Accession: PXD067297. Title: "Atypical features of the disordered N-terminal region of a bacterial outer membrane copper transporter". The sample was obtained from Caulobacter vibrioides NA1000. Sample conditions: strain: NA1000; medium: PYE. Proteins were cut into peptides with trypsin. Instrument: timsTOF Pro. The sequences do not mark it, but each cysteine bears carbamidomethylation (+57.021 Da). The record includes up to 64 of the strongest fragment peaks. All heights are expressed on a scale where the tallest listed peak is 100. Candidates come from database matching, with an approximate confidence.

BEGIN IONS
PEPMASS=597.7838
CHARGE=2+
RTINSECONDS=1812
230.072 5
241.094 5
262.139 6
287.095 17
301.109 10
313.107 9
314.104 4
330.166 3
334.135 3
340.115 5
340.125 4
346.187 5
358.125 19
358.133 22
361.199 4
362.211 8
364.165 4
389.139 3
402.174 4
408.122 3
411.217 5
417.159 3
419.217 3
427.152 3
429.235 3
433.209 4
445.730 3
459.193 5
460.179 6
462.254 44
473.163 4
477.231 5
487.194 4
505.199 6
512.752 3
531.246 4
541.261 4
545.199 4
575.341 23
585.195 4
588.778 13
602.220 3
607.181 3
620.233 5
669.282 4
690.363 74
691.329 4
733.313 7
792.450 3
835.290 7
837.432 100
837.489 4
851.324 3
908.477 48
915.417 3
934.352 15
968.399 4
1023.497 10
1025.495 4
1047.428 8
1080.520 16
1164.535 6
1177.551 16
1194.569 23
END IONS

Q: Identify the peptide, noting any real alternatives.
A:
1. GGGDAFDLTVDK - near certain

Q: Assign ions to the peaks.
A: y2 at 262.139, b4 at 287.095, internal DLT at 330.166, b5-H2O at 340.125, b5 at 358.133, y7(2+) at 419.217, internal DLTV at 429.235, y8-H2O(2+) at 445.730, y4 at 462.254, internal FDLT at 477.231, b6-H2O at 487.194, b6 at 505.199, y5 at 575.341, parent-H2O(2+) at 588.778, b7-H2O at 602.220, b7 at 620.233, y6 at 690.363, b8 at 733.313, y7 at 837.432, y8 at 908.477, b10-H2O at 915.417, y9 at 1023.497, y10 at 1080.520

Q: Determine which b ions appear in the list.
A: b4, b5, b6, b7 and b8.

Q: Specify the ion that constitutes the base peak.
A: The ion y7 accounts for m/z 837.432: the last 7 residues (FDLTVDK), charge 1+.

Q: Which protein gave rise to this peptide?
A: Autotransporter protein (CCNA_00290, A0A0H3C5K7), residues 969 to 980.